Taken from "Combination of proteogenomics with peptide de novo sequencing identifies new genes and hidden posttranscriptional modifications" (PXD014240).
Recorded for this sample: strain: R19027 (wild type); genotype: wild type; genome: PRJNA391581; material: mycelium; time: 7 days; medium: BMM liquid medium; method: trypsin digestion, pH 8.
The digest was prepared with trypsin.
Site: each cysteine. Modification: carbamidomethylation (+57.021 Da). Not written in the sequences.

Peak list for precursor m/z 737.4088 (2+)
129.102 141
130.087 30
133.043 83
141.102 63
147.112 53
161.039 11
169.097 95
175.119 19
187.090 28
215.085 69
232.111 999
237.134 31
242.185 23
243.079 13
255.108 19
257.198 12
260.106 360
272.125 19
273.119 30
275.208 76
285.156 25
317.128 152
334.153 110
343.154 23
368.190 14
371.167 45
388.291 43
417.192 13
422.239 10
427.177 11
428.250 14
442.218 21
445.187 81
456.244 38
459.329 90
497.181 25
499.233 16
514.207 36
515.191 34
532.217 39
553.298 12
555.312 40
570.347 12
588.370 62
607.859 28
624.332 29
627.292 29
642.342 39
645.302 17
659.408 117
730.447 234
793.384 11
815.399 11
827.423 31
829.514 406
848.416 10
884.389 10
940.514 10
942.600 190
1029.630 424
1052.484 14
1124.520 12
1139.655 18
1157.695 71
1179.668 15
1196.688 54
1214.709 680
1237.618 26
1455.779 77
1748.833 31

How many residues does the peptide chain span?
14 residues long.

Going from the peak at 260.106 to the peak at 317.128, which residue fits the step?
Gap: 57.022 | Match: glycine (G) | Residue mass: 57.021

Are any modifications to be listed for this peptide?
The answer is no.

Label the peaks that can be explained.
147.112	y1 +K
275.208	y2 +K
388.291	y3 +L
459.329	y4 +A
588.370	y5 +E
659.408	y6 +A
730.447	y7 +A
829.514	y8 +V
942.600	y9 +I
1029.630	y10 +S
1157.695	y11 +Q
1214.709	y12 +G
607.859	y12++
260.106	b2 +CV
317.128	b3 +G
445.187	b4 +Q
532.217	b5 +S
645.302	b6 +I
129.102	y1-H2O
130.087	y1-NH3
257.198	y2-H2O
570.347	y11-H2O++
1196.688	y12-H2O
427.177	b4-H2O
514.207	b5-H2O
515.191	b5-NH3
627.292	b6-H2O
133.043	a1
232.111	a2
417.192	a4
242.185	LK internal
255.108	GQS-H2O internal
272.125	AAE internal
273.119	GQS internal
285.156	VGQ internal
428.250	QSIV internal

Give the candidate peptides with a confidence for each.
CVGQSIVAAEALKK
Confidence: 0.99

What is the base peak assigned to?
m/z 232.111 = a2; the first 2 residues (CV), charge 1+, minus CO.

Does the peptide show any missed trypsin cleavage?
missed=1; after K13.

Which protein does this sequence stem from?
Pyruvate dehydrogenase E1 component subunit beta (SMACR_01215, A0A8S8ZN94), residues 264 to 277.

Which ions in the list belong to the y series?
y1, y2, y3, y4, y5, y6, y7, y8, y9, y10, y11 and y12.